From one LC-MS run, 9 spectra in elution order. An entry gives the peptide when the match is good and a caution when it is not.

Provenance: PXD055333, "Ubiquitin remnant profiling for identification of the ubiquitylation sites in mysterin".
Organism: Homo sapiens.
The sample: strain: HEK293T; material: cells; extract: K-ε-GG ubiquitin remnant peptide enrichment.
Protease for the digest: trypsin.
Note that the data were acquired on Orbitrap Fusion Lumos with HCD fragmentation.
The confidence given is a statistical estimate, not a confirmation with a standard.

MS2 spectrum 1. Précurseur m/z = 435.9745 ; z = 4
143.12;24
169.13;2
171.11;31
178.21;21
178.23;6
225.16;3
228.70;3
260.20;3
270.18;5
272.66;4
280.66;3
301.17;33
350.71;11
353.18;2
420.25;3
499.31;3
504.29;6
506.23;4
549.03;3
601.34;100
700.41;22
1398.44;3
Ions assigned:
601.34	b5
301.17	b5++
700.41	b6 +V
350.71	b6++
Best candidate: LSGK(gg)TVVAHTSPWM(ox)P
Match probability: 30%
Close rivals: none in contention

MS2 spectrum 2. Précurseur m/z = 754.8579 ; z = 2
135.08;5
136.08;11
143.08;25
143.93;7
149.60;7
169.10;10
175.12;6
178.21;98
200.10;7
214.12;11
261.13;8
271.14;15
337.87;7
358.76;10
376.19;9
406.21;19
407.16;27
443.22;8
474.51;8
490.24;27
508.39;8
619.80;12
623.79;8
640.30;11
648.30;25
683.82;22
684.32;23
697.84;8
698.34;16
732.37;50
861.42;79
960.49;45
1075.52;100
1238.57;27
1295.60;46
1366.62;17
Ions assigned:
175.12	y1 +R
376.19	y3 +NS
490.24	y4 +N
732.37	y5 +K(gg)
861.42	y6 +E
960.49	y7 +V
1075.52	y8 +D
1238.57	y9 +Y
619.80	y9++
1295.60	y10 +G
1366.62	y11 +A
683.82	y11++
143.08	b2 +AA
214.12	b3 +A
271.14	b4 +G
648.30	b7 +YDV
200.10	internal-AAG
407.16	internal-AGYD
136.08	Y immonium
684.32	y11++ isotope
Best candidate: AAAGYDVEK(gg)NNSR
Match probability: 99%
Close rivals: none in contention
Chemical formula: C61H97N21O24
Theoretical neutral mass: 1507.7015 Da
Mass error: -0.2 ppm

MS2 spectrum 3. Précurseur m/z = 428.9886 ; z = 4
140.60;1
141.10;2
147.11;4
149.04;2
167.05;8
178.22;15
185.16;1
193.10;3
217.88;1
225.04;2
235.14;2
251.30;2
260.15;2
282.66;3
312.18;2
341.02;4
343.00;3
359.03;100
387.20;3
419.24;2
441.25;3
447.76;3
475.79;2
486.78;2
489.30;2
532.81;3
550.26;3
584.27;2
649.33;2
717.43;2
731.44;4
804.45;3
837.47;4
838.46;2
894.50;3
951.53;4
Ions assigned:
147.11	y1 +K
489.30	y4 +QTL
731.44	y5 +K(gg)
894.50	y6 +Y
447.76	y6++
951.53	y7 +G
532.81	y8++ +L
387.20	b3 +SGK(gg)
550.26	b4 +Y
649.33	b5 +V
804.45	y12-H2O++
Best candidate: SGK(gg)YVLGYK(gg)QTLK
Match probability: 85%
Close rivals: none in contention
Chemical formula: C77H125N21O23
Theoretical neutral mass: 1711.9257 Da
Mass error: -0.2 ppm
Protein: Large ribosomal subunit protein eL30 (RPL30, P62888)
Taxon: Homo sapiens

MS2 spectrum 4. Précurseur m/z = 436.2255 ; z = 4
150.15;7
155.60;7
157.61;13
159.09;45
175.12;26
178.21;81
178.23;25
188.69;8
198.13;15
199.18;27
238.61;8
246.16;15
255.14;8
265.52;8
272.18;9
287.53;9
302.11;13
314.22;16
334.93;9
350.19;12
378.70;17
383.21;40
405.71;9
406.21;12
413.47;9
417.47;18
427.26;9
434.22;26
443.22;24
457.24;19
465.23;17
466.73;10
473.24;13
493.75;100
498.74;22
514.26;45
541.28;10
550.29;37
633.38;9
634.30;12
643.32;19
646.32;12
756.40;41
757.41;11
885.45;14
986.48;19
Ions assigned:
175.12	y1 +R
246.16	y2 +A
383.21	y3 +H
514.26	y4 +M
885.45	y6 +EK(gg)
443.22	y6++
550.29	y8++ +LT
457.24	b3 +K(gg)VD
643.32	b4 +W
756.40	b5 +L
378.70	b5++
986.48	b7 +TE
493.75	b7++
434.22	y6-H2O++
541.28	y8-H2O++
314.22	a2
302.11	internal-DW
473.24	internal-TEK(gg)
159.09	W immonium
Best candidate: K(gg)VDWLTEK(gg)MHAR
Match probability: 90%
Close rivals: none in contention
Chemical formula: C75H120N24O22S
Theoretical neutral mass: 1740.8730 Da
Mass error: -0.0 ppm

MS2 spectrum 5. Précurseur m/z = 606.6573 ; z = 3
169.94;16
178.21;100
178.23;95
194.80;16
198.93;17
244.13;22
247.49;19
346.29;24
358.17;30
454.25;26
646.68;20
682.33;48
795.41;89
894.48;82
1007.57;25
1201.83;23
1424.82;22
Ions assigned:
682.33	y5
795.41	y6 +L
894.48	y7 +V
1007.57	y8 +L
358.17	b2 +K(gg)D
Best candidate: K(gg)DPNK(gg)LVLC(cam)EVFK
Match probability: 40%
Close rivals: none in contention

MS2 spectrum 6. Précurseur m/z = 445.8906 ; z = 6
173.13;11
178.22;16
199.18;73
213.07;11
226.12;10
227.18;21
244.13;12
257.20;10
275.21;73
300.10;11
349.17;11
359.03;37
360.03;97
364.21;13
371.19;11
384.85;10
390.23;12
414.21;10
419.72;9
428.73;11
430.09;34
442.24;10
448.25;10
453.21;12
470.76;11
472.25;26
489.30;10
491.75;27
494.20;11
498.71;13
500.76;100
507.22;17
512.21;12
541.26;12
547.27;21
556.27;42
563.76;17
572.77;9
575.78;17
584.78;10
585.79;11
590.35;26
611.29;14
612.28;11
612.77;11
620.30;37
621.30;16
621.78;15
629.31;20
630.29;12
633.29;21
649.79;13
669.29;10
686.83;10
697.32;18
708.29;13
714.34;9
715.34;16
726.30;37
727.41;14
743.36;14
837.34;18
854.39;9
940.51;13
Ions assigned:
275.21	y2 +KK
390.23	y3 +D
489.30	y4 +V
590.35	y5 +T
727.41	y6 +H
364.21	y6++
428.73	y7++ +E
472.25	y8++ +S
500.76	y9++ +G
227.18	b2 +LI
585.79	b9++
629.31	b10++ +S
743.36	b12++ +LD
257.20	y2-H2O
419.72	y7-H2O++
491.75	y9-H2O++
556.27	y10-NH3++
584.78	y11-NH3++
620.30	b10-H2O++
199.18	a2
244.13	internal-DK
453.21	internal-HTVD
Best candidate: LIQFHFHW(kyn)GSLDGQGSEHTVDKK
Match probability: 80%
Close rivals: none in contention

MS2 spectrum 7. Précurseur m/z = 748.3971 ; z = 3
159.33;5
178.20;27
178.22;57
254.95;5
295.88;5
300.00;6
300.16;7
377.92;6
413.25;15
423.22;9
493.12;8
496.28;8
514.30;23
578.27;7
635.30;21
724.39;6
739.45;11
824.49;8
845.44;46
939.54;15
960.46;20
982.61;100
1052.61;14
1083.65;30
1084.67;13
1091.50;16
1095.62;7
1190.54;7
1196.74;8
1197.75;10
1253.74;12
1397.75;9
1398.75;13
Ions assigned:
578.27	y6
635.30	y7 +G
845.44	y9 +PL
423.22	y9++
960.46	y10 +D
1091.50	y11 +M
824.49	b7
939.54	b8 +D
1052.61	b9 +I
1397.75	b12 +VMD
724.39	internal-PK(gg)GVDI
1398.75	b12 isotope
Best candidate: KISPK(gg)GVDIVMDPLGGSDTAK picked at isotope +1
Match probability: 55%
Close rivals: K(gg)ISPKGVDIVMDPLGGSDTAK picked at isotope +1 (35%)
Same sequence; the site is what is uncertain.
Protein: Synaptic vesicle membrane protein VAT-1 homolog (VAT1, Q99536)
Taxon: Homo sapiens

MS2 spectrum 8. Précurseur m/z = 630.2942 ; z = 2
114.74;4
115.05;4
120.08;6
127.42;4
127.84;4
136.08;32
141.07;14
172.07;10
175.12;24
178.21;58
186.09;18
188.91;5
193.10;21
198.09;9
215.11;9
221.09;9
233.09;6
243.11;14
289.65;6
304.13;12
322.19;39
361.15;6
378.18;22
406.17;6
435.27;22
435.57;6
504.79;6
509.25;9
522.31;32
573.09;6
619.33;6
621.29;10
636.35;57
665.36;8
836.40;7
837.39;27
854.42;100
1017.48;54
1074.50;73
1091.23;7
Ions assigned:
175.12	y1 +R
322.19	y2 +F
435.27	y3 +L
522.31	y4 +S
636.35	y5 +N
854.42	y6 +W(diox)
1017.48	y7 +Y
509.25	y7++
1074.50	y8 +G
115.05	b2 +GG
186.09	b3 +A
243.11	b4 +G
406.17	b5 +Y
619.33	y5-NH3
836.40	y6-H2O
837.39	y6-NH3
215.11	a4
378.18	a5
621.29	precursor-H2O++
193.10	internal-GY-CO
221.09	internal-GY
120.08	F immonium
136.08	Y immonium
Best candidate: GGAGYW(diox)NSLFR
Match probability: 90%
Close rivals: none in contention
Chemical formula: C57H78N16O17
Theoretical neutral mass: 1258.5731 Da
Mass error: +0.6 ppm
Protein: Inositol 1,4,5-trisphosphate-gated calcium channel ITPR1 (ITPR1, Q14643)
Taxon: Homo sapiens

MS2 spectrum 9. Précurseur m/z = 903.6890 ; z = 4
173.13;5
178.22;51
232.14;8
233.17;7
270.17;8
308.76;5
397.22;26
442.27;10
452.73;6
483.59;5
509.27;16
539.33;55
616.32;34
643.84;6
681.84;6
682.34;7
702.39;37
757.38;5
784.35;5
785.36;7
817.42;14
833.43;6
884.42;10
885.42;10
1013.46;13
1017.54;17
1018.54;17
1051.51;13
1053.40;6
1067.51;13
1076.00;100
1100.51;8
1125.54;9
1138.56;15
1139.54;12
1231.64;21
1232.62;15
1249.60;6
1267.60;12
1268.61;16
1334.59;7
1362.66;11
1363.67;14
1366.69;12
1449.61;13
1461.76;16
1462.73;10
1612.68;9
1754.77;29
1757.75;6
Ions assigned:
232.14	y2 +GR
442.27	y4 +PL
539.33	y5 +P
270.17	y5++
702.39	y6 +Y
817.42	y7 +D
1051.51	y9 +FS
1138.56	y10 +S
1267.60	y11 +E
1366.69	y12 +V
1754.77	y15 +PMC(cam)
1076.00	y18++ +PGK(gg)
1125.54	y19++ +V
833.43	b7
452.73	b8++ +A
1017.54	b9 +I
509.27	b9++
1231.64	b11 +VD
616.32	b11++
1362.66	b12 +M
681.84	b12++
1461.76	b13 +V
1249.60	y11-H2O
1067.51	y18-NH3++
233.17	a2
397.22	internal-PGK(gg)
1018.54	b9 isotope
1268.61	y11 isotope
1363.67	b12 isotope
Best candidate: FLK(gg)SGDAAIVDMVPGK(gg)PMC(cam)VESFSDYPPLGR
Match probability: 30%
Close rivals: none in contention